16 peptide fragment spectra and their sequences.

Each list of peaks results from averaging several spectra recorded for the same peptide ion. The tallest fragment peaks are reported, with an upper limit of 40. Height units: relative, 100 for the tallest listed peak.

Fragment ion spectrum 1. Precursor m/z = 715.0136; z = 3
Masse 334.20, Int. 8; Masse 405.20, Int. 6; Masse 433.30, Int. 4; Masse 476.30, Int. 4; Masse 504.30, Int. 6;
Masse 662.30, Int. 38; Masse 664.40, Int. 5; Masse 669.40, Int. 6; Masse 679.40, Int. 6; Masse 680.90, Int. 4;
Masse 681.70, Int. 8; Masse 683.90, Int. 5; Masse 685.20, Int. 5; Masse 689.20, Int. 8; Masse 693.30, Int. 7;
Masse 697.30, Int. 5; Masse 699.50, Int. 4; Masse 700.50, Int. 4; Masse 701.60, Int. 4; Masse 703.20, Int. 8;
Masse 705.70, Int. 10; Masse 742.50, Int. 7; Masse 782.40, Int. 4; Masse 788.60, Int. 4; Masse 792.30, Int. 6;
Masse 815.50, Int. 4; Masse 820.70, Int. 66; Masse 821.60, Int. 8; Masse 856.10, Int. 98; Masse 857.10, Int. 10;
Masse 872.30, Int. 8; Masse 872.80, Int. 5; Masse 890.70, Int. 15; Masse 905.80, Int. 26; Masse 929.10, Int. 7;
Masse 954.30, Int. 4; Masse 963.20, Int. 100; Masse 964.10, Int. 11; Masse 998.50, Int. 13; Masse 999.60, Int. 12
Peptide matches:
1. FADVAGVDEAKEEIM[Oxidation]EFVK | very strong, 99%
Chemical formula: C95H147N21O33S; Intensity explained: 60%; Protein: Mitochondrial inner membrane m-AAA protease component yta12 (yta12, Q9HGM3); Location: 295-313
Peak labels: 334.20 = b3, 433.30 = b4, 669.40 = y5, 681.70 = b13 2+, 742.50 = y12 2+, 782.40 = y6, 820.70 = y14 2+, 856.10 = y15 2+, 905.80 = y16 2+, 963.20 = y17 2+, 998.50 = y18 2+

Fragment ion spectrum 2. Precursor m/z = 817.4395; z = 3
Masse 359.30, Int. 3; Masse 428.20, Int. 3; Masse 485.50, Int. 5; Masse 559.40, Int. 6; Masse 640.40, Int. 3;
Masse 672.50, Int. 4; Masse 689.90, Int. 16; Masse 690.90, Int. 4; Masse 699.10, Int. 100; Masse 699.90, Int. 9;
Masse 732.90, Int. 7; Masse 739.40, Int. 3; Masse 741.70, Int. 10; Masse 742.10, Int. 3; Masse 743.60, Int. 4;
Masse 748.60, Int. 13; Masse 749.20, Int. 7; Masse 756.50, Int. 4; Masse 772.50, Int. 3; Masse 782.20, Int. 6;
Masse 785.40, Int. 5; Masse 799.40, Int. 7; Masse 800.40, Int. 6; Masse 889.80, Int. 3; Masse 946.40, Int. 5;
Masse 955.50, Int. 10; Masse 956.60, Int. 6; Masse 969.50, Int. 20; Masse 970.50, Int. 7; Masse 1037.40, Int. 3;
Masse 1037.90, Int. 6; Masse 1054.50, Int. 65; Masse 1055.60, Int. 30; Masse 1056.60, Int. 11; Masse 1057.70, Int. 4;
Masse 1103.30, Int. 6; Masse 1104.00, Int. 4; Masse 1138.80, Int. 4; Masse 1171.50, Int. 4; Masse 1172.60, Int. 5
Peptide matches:
1. IGYTNGHLVVPQDSPEALSILAR | very strong, 99%
Chemical formula: C109H176N30O34; Intensity explained: 77%; Protein: Vacuolar protein sorting-associated protein 29 (vps29, Q9UTI5); Location: 82-104
Peak labels: 359.30 = y3, 559.40 = y5, 640.40 = b12 2+, 672.50 = y6, 689.90 = y13-H2O 2+, 699.10 = y13 2+, 739.40 = y14-H2O 2+, 741.70 = b14 2+, 748.60 = y14 2+, 946.40 = b18 2+, 955.50 = b9, 956.60 = b9 isotope, 969.50 = y9, 970.50 = y9 isotope, 1054.50 = b10, 1055.60 = b10 isotope, 1056.60 = y10, 1057.70 = y10 isotope, 1138.80 = b22 2+, 1171.50 = y11

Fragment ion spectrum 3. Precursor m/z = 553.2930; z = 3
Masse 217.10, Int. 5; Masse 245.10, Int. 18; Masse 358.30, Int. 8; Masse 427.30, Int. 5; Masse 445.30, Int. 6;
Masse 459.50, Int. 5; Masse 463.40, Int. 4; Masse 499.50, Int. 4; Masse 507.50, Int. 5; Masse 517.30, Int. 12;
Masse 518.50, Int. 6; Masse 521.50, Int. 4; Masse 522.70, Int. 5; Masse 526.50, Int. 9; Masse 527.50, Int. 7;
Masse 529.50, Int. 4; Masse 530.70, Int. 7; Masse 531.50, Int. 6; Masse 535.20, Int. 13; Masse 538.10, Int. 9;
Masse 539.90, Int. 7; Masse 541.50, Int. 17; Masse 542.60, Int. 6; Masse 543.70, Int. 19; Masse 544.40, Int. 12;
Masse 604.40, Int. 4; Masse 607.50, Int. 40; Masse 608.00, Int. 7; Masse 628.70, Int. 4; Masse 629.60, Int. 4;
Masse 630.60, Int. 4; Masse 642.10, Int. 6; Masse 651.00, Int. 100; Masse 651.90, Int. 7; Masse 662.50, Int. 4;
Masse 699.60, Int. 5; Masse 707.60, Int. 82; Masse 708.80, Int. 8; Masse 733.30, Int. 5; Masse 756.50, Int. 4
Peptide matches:
1. DEISPAKPSAIDSSIK | very strong, 99%
Chemical formula: C71H120N18O27; Intensity explained: 58%; Protein: Atypical kinase COQ8, mitochondrial (coq8, Q92338); Location: 124-139
Peak labels: 217.10 = a2, 245.10 = b2, 358.30 = b3, 427.30 = b4-H2O, 445.30 = b4, 459.50 = y9 2+, 463.40 = b9 2+, 607.50 = y12 2+, 651.00 = y13 2+, 662.50 = y6, 707.60 = y14 2+, 756.50 = b15 2+

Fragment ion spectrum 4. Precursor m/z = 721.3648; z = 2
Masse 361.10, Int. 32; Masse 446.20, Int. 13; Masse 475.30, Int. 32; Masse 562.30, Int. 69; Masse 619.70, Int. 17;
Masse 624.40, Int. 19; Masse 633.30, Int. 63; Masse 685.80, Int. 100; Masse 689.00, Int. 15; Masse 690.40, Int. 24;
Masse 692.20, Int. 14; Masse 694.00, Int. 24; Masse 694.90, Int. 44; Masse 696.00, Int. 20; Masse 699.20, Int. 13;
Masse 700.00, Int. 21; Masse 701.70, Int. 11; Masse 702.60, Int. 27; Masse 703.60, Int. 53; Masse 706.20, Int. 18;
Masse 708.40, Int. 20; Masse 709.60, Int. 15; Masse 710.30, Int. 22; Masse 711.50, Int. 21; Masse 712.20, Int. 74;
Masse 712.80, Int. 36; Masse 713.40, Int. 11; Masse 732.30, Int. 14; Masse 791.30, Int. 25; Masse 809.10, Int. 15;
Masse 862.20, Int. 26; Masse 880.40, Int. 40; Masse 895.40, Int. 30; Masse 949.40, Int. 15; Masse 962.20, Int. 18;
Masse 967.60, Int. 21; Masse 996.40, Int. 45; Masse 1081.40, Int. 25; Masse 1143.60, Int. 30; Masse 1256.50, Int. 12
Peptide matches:
1. GQLFTYVASNWR | very strong, 99%
Chemical formula: C67H96N18O18; Intensity explained: 50%; Protein: mRNA cleavage and polyadenylation specificity factor complex subunit pta1 (pta1, Q10222); Location: 552-563
Peak labels: 361.10 = y2, 446.20 = b4, 475.30 = y3, 562.30 = y4, 633.30 = y5, 692.20 = b6-H2O, 710.30 = b6, 712.20 = precursor-H2O 2+, 732.30 = y6, 791.30 = b7-H2O, 880.40 = b8, 895.40 = y7, 949.40 = b9-H2O, 967.60 = b9, 996.40 = y8, 1081.40 = b10, 1143.60 = y9, 1256.50 = y10

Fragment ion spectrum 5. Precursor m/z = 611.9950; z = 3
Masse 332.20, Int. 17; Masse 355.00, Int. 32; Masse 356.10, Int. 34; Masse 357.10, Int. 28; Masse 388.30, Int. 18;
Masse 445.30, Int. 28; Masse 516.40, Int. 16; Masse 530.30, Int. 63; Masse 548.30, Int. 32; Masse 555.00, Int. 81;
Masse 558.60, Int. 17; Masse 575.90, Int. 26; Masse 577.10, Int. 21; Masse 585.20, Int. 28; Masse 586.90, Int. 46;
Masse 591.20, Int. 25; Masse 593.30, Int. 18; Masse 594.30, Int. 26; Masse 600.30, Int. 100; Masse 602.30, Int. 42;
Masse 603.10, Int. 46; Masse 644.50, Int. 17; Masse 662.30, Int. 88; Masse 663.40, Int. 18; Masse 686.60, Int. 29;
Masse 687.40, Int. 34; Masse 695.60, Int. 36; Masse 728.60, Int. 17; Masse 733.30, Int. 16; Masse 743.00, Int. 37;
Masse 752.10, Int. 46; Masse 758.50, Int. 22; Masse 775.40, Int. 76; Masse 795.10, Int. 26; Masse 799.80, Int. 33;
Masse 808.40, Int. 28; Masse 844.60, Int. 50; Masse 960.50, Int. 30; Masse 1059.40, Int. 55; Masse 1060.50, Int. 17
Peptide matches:
1. FAIISANDQVLNSTNVK | very strong, 99%
Chemical formula: C80H132N22O27; Intensity explained: 50%; Protein: Eukaryotic translation initiation factor 3 subunit B (SPAC25G10.08, Q10425); Location: 471-487
Peak labels: 332.20 = b3, 388.30 = y7 2+, 445.30 = b4, 530.30 = b10 2+, 548.30 = y5, 586.90 = b11 2+, 662.30 = y6, 663.40 = y6 isotope, 687.40 = b13 2+, 695.60 = y13 2+, 752.10 = y14 2+, 775.40 = y7, 795.10 = b15 2+, 808.40 = y15 2+, 844.60 = b16 2+, 960.50 = b9, 1059.40 = b10, 1060.50 = b10 isotope

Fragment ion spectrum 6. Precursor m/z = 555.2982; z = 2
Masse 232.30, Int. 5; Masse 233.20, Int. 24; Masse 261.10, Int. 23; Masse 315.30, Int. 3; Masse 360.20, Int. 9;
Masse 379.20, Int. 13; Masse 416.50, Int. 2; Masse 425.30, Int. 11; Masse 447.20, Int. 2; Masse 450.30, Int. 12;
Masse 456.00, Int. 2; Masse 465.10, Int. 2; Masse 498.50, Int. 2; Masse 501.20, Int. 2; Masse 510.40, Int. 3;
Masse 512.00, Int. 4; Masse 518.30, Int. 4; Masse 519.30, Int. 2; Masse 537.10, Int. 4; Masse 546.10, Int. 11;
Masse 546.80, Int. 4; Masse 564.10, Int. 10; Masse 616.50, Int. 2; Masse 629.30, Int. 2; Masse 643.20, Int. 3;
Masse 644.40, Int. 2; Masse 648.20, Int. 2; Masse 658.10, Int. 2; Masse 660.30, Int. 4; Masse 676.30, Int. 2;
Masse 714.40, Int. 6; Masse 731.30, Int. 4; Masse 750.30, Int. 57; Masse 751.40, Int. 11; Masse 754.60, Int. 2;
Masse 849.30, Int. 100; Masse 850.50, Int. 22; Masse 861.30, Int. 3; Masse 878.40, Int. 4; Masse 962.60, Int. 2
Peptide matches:
1. FIVWNAFGR | very strong, 99%
Chemical formula: C55H76N14O11; Intensity explained: 78%; Protein: Uncharacterized J domain-containing protein C2E1P5.03 (SPAC2E1P5.03, Q9P7C1); Location: 229-237
Peak labels: 233.20 = a2, 261.10 = b2, 360.20 = b3, 379.20 = y3, 425.30 = y7 2+, 450.30 = y4, 518.30 = a4, 564.10 = y5, 643.20 = b5-NH3, 660.30 = b5, 714.40 = b6-NH3, 731.30 = b6, 750.30 = y6, 751.40 = y6 isotope, 849.30 = y7, 861.30 = b7-NH3, 878.40 = b7

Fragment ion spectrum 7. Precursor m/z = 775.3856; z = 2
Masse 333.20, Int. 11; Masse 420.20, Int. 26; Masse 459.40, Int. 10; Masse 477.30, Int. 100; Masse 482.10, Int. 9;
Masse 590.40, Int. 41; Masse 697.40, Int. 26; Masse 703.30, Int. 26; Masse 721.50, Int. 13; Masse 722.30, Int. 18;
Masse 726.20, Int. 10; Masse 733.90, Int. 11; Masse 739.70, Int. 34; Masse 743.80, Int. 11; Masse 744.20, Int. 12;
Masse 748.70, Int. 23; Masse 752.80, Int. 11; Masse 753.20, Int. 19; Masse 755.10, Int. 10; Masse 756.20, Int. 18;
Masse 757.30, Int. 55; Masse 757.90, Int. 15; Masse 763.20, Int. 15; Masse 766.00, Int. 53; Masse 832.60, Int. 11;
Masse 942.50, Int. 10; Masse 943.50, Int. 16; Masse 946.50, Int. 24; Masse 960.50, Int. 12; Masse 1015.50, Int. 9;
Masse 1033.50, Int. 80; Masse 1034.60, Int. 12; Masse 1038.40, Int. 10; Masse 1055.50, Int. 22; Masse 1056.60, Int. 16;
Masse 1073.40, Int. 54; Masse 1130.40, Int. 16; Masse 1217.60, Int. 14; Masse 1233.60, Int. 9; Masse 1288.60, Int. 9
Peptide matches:
1. GVC[Carbamidomethyl]SISNELIGSASR | very strong, 99%
Chemical formula: C62H108N20O24S; Intensity explained: 66%; Protein: Ubiquitin homeostasis protein lub1 (lub1, O94289); Location: 19-33
Peak labels: 333.20 = y3, 420.20 = y4, 477.30 = y5, 590.40 = y6, 697.40 = y13 2+, 703.30 = y7, 766.00 = precursor-H2O 2+, 832.60 = y8, 942.50 = b9-H2O, 943.50 = b9-NH3, 946.50 = y9, 960.50 = b9, 1015.50 = y10-H2O, 1033.50 = y10, 1034.60 = y10 isotope, 1055.50 = b10-H2O, 1056.60 = b10-H2O isotope, 1073.40 = b10, 1130.40 = b11, 1217.60 = b12, 1233.60 = y12, 1288.60 = b13

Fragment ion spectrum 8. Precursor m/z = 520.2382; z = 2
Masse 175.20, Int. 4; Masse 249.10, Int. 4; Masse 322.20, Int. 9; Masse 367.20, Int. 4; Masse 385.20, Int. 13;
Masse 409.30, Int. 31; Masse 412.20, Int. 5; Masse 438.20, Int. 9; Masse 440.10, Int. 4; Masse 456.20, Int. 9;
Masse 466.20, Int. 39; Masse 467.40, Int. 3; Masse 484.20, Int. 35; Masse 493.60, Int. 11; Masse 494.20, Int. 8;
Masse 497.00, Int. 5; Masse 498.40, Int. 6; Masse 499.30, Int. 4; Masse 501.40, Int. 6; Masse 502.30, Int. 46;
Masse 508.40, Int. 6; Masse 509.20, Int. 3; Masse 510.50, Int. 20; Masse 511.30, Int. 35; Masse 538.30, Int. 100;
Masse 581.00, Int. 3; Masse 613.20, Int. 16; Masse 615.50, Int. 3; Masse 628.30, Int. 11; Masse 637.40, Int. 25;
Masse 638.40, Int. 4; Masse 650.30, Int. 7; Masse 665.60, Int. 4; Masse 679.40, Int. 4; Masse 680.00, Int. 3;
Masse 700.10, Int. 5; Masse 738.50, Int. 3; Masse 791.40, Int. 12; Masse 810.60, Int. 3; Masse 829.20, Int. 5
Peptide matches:
1. EGDTVESFR | very strong, 99%
Chemical formula: C43H66N12O18; Intensity explained: 62%; Protein: Large ribosomal subunit protein uL2m (rml2, Q9Y7P4); Location: 166-174
Peak labels: 175.20 = y1, 322.20 = y2, 385.20 = b4-H2O, 409.30 = y3, 456.20 = y8 2+, 484.20 = b5-H2O, 502.30 = b5, 511.30 = precursor-H2O 2+, 538.30 = y4, 613.20 = b6-H2O, 637.40 = y5, 638.40 = y5 isotope, 738.50 = y6

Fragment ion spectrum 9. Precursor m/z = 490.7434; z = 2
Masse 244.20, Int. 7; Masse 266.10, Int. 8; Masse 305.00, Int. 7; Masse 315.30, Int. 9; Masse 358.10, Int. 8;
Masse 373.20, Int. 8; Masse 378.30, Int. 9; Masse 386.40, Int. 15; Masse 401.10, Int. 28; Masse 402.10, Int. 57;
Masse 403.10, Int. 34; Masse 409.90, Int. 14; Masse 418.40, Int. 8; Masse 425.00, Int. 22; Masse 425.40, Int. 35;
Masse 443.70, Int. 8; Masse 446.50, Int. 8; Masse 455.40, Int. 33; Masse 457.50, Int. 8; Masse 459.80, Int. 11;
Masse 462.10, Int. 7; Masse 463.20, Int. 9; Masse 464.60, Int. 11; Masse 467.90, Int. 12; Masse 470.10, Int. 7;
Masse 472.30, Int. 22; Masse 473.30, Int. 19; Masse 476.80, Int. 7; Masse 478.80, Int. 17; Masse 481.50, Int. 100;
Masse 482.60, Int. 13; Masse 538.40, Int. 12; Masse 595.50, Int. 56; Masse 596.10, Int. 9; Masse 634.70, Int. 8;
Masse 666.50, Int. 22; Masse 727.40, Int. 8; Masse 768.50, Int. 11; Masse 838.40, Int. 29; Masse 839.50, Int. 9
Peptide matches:
1. AAGDAGLYSR | very strong, 99%
Chemical formula: C41H65N13O15; Intensity explained: 45%; Protein: Ataxin-10 homolog (mug160, Q09888); Location: 41-50
Peak labels: 244.20 = y2-H2O, 315.30 = b4, 386.40 = b5, 425.40 = y3, 455.40 = y9 2+, 481.50 = precursor-H2O 2+, 538.40 = y4, 595.50 = y5, 666.50 = y6, 838.40 = y8, 839.50 = y8 isotope

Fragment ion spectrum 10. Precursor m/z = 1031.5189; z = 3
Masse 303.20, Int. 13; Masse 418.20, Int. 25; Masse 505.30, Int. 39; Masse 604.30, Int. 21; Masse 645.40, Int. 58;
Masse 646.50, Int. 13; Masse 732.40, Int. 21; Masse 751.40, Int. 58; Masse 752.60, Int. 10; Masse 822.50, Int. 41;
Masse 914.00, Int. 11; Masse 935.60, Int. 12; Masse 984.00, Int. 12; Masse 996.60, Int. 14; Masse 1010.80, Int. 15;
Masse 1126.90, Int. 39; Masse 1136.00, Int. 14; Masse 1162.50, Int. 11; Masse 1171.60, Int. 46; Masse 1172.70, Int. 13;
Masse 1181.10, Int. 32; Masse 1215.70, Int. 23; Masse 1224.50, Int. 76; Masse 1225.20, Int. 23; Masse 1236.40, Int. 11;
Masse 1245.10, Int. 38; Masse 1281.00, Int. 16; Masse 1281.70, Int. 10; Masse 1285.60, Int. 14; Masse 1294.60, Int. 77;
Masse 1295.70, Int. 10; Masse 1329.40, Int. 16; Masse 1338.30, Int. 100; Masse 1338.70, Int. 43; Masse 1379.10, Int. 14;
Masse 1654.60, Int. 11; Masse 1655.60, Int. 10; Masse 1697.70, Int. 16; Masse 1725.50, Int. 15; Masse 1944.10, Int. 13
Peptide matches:
1. GYDPVISPALIQSELAASDETLAFVSDQR | very strong, 99%
Chemical formula: C136H214N34O48; Intensity explained: 77%; Protein: Putative phospho-2-dehydro-3-deoxyheptonate aldolase (SPAC24H6.10c, Q09755); Location: 26-54
Peak labels: 303.20 = y2, 418.20 = y3, 505.30 = y4, 604.30 = y5, 645.40 = b6, 646.50 = b6 isotope, 732.40 = b7, 751.40 = y6, 752.60 = y6 isotope, 822.50 = y7, 935.60 = y8, 984.00 = y18 2+, 996.60 = b10-NH3, 1136.00 = b22 2+, 1162.50 = b23-H2O 2+, 1171.60 = b23 2+, 1181.10 = y22 2+, 1215.70 = y23-H2O 2+, 1224.50 = y23 2+, 1236.40 = b24-H2O 2+, 1245.10 = b24 2+, 1281.00 = y24 2+, 1294.60 = b25 2+, 1329.40 = b26-H2O 2+, 1338.30 = b26 2+, 1379.10 = y26 2+

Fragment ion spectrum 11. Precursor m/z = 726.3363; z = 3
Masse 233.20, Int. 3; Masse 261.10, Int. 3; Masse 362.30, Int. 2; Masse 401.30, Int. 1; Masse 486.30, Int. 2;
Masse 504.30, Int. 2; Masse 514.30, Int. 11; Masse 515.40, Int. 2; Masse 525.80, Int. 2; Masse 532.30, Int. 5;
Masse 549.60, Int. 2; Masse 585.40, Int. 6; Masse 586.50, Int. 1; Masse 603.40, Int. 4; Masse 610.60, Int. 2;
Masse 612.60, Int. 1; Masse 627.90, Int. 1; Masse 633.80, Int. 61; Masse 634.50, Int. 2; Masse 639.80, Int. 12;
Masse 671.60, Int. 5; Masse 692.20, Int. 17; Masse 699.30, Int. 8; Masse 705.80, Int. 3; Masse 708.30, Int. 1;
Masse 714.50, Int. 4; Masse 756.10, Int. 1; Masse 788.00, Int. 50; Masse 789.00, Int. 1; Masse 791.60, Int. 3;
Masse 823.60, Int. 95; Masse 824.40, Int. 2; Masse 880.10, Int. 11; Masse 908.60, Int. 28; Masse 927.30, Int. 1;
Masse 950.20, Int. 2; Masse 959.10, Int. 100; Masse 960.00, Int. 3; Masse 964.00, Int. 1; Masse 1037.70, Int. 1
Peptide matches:
1. FLTGIAPQEYYFHC[Carbamidomethyl]M[Oxidation]AGR | strong, 90%
Chemical formula: C99H141N25O27S2; Intensity explained: 85%; Protein: DNA-directed RNA polymerase I subunit rpa1 (rpa1, P15398); Location: 999-1016
Peak labels: 233.20 = a2, 261.10 = b2, 504.30 = a5, 514.30 = b5-H2O, 515.40 = b5-H2O isotope, 532.30 = b5, 585.40 = b6-H2O, 586.50 = b6-H2O isotope, 603.40 = b6, 633.80 = b11-H2O 2+ or y16-H2O 3+, 639.80 = y16 3+, 788.00 = y12 2+, 823.60 = y13 2+, 880.10 = y14 2+, 908.60 = y15 2+, 959.10 = y16 2+

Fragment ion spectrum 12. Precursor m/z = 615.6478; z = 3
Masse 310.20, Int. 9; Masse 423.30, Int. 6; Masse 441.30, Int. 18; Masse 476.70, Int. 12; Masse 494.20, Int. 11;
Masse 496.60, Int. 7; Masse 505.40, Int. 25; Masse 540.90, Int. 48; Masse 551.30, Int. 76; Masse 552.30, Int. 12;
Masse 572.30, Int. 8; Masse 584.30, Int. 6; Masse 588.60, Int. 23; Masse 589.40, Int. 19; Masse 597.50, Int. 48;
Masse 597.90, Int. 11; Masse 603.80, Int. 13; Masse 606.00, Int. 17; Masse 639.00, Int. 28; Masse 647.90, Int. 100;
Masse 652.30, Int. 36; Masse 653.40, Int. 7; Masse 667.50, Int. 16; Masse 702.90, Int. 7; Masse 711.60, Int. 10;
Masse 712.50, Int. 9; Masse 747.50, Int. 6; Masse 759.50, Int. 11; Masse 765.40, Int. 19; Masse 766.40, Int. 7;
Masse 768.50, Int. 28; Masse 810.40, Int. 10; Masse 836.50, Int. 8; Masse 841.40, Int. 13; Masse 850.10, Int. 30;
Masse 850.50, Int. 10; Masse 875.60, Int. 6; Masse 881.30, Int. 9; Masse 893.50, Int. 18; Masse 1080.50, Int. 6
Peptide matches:
1. HGWENSVAAGALTGALYK | very strong, 99%
Chemical formula: C83H125N23O25; Intensity explained: 83%; Protein: Mitochondrial import inner membrane translocase subunit tim23 (tim23, Q9USM7); Location: 159-176
Peak labels: 310.20 = y2, 423.30 = y3, 441.30 = b8 2+, 476.70 = b9 2+, 494.20 = y4, 505.40 = b10 2+, 540.90 = b11 2+, 551.30 = y5, 552.30 = y5 isotope, 597.50 = b12 2+, 639.00 = b13-H2O 2+, 647.90 = b13 2+, 652.30 = y6, 653.40 = y6 isotope, 667.50 = b14-H2O 2+, 702.90 = b15-H2O 2+, 747.50 = y7-H2O, 759.50 = b16-H2O 2+, 765.40 = y7, 766.40 = y7 isotope, 768.50 = b16 2+, 810.40 = b7, 836.50 = y8, 841.40 = b17-NH3 2+ or b17-H2O 2+, 850.10 = b17 2+, 875.60 = y9-H2O, 881.30 = b8, 893.50 = y9, 1080.50 = b11

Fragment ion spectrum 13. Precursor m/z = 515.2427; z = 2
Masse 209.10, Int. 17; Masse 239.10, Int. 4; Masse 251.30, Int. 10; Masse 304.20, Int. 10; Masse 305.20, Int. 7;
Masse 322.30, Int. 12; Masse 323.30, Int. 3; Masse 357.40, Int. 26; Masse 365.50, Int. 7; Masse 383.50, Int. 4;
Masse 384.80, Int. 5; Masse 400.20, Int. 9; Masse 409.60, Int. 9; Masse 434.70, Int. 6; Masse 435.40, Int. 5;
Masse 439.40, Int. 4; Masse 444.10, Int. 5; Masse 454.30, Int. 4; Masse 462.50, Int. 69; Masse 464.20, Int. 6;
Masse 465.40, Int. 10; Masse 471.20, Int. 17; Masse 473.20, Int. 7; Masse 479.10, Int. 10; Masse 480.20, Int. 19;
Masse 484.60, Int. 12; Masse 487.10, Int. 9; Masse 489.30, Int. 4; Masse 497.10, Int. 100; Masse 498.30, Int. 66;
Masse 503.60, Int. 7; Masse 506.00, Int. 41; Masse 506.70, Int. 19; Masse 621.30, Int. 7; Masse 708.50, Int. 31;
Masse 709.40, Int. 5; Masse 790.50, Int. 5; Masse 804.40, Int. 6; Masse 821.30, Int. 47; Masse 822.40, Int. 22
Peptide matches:
1. AHLSADQC[Carbamidomethyl]K | very strong, 99%
Chemical formula: C41H68N14O15S; Intensity explained: 34%; Protein: Helicase sen1 (sen1, Q92355); Location: 733-741
Peak labels: 209.10 = b2, 304.20 = b3-H2O, 322.30 = b3, 435.40 = y3, 480.20 = b5, 506.00 = precursor-H2O 2+, 621.30 = y5, 708.50 = y6, 709.40 = y6 isotope, 804.40 = y7-NH3, 821.30 = y7, 822.40 = y7 isotope

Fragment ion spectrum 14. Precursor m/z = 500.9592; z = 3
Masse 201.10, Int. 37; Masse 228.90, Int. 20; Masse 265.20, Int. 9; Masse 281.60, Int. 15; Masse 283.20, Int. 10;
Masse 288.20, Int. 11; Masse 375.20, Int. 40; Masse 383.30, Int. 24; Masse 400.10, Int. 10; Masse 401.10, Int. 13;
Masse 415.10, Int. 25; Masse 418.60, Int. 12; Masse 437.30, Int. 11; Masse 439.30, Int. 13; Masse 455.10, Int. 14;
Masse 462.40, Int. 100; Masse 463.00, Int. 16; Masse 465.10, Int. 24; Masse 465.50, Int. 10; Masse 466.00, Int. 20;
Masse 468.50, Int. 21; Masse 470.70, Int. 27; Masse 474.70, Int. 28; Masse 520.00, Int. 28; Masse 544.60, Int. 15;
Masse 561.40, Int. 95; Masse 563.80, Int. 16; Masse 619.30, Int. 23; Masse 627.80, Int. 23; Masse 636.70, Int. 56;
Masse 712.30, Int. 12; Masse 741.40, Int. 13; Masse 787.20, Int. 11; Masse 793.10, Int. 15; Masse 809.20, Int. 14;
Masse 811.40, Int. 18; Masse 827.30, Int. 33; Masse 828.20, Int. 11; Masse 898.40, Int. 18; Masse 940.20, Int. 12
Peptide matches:
1. DIALTLEAIVSSLR | very strong, 99%
Chemical formula: C66H117N17O22; Intensity explained: 46%; Protein: Uncharacterized protein C3G9.05 (SPAC3G9.05, O42869); Location: 422-435
Peak labels: 201.10 = a2, 288.20 = y2, 375.20 = y3, 462.40 = y4, 470.70 = b9 2+, 561.40 = y5, 563.80 = b11 2+, 636.70 = y12 2+, 827.30 = b8, 828.20 = b8 isotope

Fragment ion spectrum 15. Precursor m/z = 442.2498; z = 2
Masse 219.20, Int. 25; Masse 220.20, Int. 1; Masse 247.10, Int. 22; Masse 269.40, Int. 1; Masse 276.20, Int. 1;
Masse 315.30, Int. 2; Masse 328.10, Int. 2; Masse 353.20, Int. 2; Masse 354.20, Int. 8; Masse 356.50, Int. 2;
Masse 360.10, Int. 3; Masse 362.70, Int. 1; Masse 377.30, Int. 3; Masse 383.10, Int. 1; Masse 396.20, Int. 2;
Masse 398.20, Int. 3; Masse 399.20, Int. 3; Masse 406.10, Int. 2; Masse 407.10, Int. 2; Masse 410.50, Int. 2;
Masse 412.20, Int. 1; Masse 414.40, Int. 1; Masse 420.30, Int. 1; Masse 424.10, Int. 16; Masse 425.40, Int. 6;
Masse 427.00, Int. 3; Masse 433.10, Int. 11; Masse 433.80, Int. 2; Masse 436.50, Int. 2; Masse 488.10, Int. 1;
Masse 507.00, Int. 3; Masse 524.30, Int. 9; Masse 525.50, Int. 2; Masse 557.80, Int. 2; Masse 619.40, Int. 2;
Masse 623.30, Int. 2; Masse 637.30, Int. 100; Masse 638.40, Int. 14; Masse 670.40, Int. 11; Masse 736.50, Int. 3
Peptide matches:
1. FVLFTEK | very strong, 98%
Chemical formula: C44H66N8O11; Intensity explained: 67%; Protein: Transport protein particle subunit trs23 (trs23, O43041); Location: 78-84
Peak labels: 219.20 = a2, 247.10 = b2, 377.30 = y3, 433.10 = precursor-H2O 2+, 524.30 = y4, 637.30 = y5, 638.40 = y5 isotope, 736.50 = y6

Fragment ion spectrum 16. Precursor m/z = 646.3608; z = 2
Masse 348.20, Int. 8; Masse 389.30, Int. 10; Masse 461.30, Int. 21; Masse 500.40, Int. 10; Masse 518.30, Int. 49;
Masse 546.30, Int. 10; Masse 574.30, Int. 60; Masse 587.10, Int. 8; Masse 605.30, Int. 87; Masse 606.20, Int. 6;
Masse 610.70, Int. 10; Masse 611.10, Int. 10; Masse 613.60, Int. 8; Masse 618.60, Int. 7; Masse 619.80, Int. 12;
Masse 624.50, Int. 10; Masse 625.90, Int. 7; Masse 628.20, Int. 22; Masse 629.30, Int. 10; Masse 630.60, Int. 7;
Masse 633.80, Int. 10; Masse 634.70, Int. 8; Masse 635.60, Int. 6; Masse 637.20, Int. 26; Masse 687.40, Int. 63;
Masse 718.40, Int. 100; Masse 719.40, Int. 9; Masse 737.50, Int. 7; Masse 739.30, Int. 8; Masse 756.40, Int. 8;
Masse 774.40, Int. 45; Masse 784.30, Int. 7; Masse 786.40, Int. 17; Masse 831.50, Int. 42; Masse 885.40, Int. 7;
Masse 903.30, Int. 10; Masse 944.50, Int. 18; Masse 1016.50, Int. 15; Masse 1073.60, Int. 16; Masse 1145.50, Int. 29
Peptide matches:
1. AFELIISEIEK | very strong, 99%
Chemical formula: C60H98N12O19; Intensity explained: 78%; Protein: GTP-binding protein rhb1 (rhb1, O94363); Location: 159-169
Peak labels: 348.20 = b3, 389.30 = y3, 461.30 = b4, 518.30 = y4, 546.30 = a5, 574.30 = b5, 605.30 = y5, 606.20 = y5 isotope, 611.10 = y10 2+, 637.20 = precursor-H2O 2+, 687.40 = b6, 718.40 = y6, 719.40 = y6 isotope, 756.40 = b7-H2O, 774.40 = b7, 831.50 = y7, 885.40 = b8-H2O, 944.50 = y8, 1016.50 = b9, 1073.60 = y9, 1145.50 = b10

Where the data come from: Organism of origin: Schizosaccharomyces pombe. The method of fragmentation was CID. The fragment scans are low resolution (about ±0.5 m/z).